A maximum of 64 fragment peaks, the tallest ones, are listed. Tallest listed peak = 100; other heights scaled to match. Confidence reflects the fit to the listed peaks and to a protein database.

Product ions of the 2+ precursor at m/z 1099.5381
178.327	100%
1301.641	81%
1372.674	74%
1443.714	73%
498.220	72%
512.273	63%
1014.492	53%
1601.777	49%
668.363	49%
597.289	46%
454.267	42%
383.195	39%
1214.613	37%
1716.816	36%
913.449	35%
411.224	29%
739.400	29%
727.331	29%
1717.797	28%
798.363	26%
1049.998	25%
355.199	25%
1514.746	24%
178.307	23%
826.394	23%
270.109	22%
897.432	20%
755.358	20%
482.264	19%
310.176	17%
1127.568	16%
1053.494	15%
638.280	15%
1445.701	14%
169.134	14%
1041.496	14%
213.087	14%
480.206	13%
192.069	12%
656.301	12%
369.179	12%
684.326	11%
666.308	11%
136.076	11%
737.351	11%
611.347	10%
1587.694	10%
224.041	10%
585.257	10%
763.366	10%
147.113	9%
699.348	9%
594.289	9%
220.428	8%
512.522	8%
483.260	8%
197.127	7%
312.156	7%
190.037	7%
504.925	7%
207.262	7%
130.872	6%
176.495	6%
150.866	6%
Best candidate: VPDGLDSAAASSITC(+71.04)AGVTTYK 0.99
Mods: propionamide on C15
Precursor error: +2.0 ppm
Bond coverage: 21 of 21
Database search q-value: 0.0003
Order not shown by the fragments: none
Peak assignments:
147.113 y1
310.176 y2
411.224 y3
512.273 y4
611.347 y5
668.363 y6
739.400 y7
913.449 y8
1014.492 y9
1127.568 y10
1214.613 y11
1301.641 y12
1372.674 y13
1443.714 y14
1514.746 y15
1601.777 y16
1716.816 y17
1049.998 y21 2+
197.127 b2
312.156 b3
369.179 b4
482.264 b5
597.289 b6
684.326 b7
755.358 b8
826.394 b9
897.432 b10
1041.496 y21-NH3 2+
666.308 b7-H2O
737.351 b8-H2O
1053.494 b12-H2O
169.134 a2
454.267 a5
213.087 PD internal
270.109 PDG internal
383.195 PDGL internal
498.220 PDGLD internal
585.257 PDGLDS internal
136.076 immonium Y

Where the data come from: Conditions of this sample: organism: Arabidopsis thaliana; material: recombinant DMC1 protein purified from Escherichia coli; treatment: in vitro ubiquitination assay. Enzyme: trypsin. The mass spectrometer was Orbitrap Fusion Lumos.